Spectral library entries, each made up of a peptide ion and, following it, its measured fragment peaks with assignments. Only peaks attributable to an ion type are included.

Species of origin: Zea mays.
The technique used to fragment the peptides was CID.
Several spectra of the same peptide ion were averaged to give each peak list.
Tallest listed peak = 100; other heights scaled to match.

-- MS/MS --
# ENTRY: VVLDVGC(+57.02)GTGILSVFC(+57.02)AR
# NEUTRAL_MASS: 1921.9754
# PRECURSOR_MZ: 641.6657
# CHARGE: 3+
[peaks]
406.179 [7] "y3"
427.251 [21] "b4"
553.250 [43] "y4"
652.320 [24] "y5"
739.345 [100] "y6"
852.432 [52] "y7"
901.431 [8] "b9"
902.446 [4] "b9+i"
958.458 [18] "b10"
1022.531 [11] "y9"
1180.604 [3] "y11"
Chance of being right: 99%

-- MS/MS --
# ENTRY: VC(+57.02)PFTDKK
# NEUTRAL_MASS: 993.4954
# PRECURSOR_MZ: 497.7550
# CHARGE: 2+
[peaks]
260.100 [8] "b2"
275.202 [2] "y2"
368.196 [3] "y6²⁺"
439.205 [3] "y7-H2O²⁺"
448.209 [15] "y7²⁺"
461.193 [5] "int(PFTD)"
488.738 [5] "precursor-H2O²⁺"
491.270 [6] "y4"
638.342 [13] "y5"
639.355 [2] "y5+i"
718.379 [7] "y6-NH3"
735.395 [100] "y6"
877.418 [6] "y7-H2O"
895.417 [5] "y7"
Chance of being right: 99%

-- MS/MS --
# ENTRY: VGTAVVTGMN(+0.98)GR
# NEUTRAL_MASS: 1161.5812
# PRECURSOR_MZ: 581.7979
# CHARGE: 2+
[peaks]
230.114 [3] "int(GTA)"
232.134 [9] "y2"
240.128 [5] "b3-H2O"
258.140 [5] "b3"
272.153 [4] "int(TAV)"
301.181 [4] "a4"
311.166 [13] "b4-H2O"
329.174 [18] "b4"
347.161 [6] "y3"
410.235 [9] "b5-H2O"
495.238 [2] "y10-NH3²⁺"
499.311 [3] "a6"
509.297 [6] "b6-H2O"
523.251 [4] "y11-H2O²⁺"
527.308 [5] "b6"
535.221 [32] "y5"
636.266 [69] "y6"
717.324 [4] "y7-H2O"
735.333 [100] "y7"
834.403 [50] "y8"
905.437 [20] "y9"
1006.494 [5] "y10"
1063.509 [12] "y11"
Chance of being right: 99%

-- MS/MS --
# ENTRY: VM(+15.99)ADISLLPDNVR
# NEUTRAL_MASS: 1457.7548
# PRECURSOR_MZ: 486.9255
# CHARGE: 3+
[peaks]
243.133 [7] "y4-H2O²⁺"
300.658 [5] "y5²⁺"
334.109 [3] "int(M(+15.99)AD)"
388.233 [10] "y3"
433.184 [6] "b4"
447.198 [2] "int(M(+15.99)ADI)"
503.270 [8] "y4"
546.255 [4] "b5"
583.286 [5] "y5-NH3"
600.319 [100] "y5"
615.289 [20] "b6-H2O"
616.282 [7] "b6-H2O+i"
633.284 [9] "b6"
634.295 [2] "b6+i"
713.403 [6] "y6"
728.356 [6] "b7-H2O"
746.381 [15] "b7"
Chance of being right: 99%

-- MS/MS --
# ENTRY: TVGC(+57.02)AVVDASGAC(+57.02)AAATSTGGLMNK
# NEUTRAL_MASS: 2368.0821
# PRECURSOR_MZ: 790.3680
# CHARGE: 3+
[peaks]
261.152 [15] "y2"
392.192 [22] "y3"
471.196 [14] "b5-H2O"
489.201 [20] "b5"
562.293 [10] "y5"
570.257 [33] "b6-H2O"
588.275 [31] "b6"
619.313 [45] "y6"
641.293 [14] "y13²⁺"
669.325 [19] "b7-H2O"
687.342 [25] "b7"
688.336 [22] "b7+i"
696.802 [20] "y15-NH3²⁺"
720.361 [42] "y7"
802.366 [23] "b8"
807.393 [73] "y8"
873.401 [30] "b9"
908.439 [100] "y9"
960.431 [13] "b10"
961.448 [13] "b10+i"
979.473 [83] "y10"
1017.456 [18] "b11"
1050.513 [46] "y11"
1088.490 [19] "b12"
1121.549 [25] "y12"
1281.569 [13] "y13"
Chance of being right: 99%

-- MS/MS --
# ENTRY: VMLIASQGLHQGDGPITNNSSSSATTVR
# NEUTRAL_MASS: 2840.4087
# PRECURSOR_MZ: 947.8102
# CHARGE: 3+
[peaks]
344.194 [64] "b3"
457.278 [50] "b4"
476.274 [34] "y4"
528.311 [44] "b5"
612.783 [48] "y12²⁺"
634.341 [37] "y6"
717.854 [45] "y14²⁺"
721.372 [44] "y7"
743.401 [32] "b7"
808.404 [69] "y8"
809.413 [83] "b16²⁺"
859.937 [45] "b17²⁺"
860.434 [56] "b17²⁺+i"
895.435 [57] "y9"
941.792 [50] "precursor-H2O³⁺"
942.122 [100] "precursor-NH3³⁺"
1009.482 [61] "y10"
1017.489 [34] "b20²⁺"
1049.994 [60] "y21²⁺"
1123.522 [55] "y11"
1157.535 [48] "y23²⁺"
1193.060 [68] "y24²⁺"
1224.573 [44] "y12"
1225.569 [46] "b25-NH3²⁺"
1249.596 [43] "y25²⁺"
1306.142 [35] "y26²⁺"
Chance of being right: 99%